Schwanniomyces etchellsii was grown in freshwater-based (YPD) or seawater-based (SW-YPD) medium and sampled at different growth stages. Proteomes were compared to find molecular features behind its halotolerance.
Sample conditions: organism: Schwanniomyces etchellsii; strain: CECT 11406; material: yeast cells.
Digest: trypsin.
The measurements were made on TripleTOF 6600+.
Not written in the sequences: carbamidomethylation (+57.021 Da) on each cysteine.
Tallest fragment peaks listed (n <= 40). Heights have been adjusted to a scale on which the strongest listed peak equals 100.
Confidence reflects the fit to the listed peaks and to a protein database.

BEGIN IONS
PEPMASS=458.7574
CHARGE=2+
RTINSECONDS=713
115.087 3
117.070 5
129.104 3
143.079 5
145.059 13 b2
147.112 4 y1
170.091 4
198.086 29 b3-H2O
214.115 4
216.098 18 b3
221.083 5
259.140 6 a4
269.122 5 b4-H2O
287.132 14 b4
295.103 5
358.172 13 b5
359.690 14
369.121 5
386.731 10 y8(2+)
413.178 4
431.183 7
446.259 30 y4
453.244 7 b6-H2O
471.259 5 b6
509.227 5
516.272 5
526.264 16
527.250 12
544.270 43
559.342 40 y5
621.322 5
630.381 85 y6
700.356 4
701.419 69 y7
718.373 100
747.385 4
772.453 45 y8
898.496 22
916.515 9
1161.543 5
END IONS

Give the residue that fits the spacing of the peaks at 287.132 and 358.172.
The two peaks differ by 71.040; this matches alanine (A), residue mass 71.037.

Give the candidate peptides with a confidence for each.
GSAAALGLEK - 0.99

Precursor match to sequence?
theoretical_mz=458.7585; error=-2.5 ppm.

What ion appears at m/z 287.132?
The ion observed at m/z 287.132 is b4. It represents the first 4 residues (GSAA), charge 1+.

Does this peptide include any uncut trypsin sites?
None present.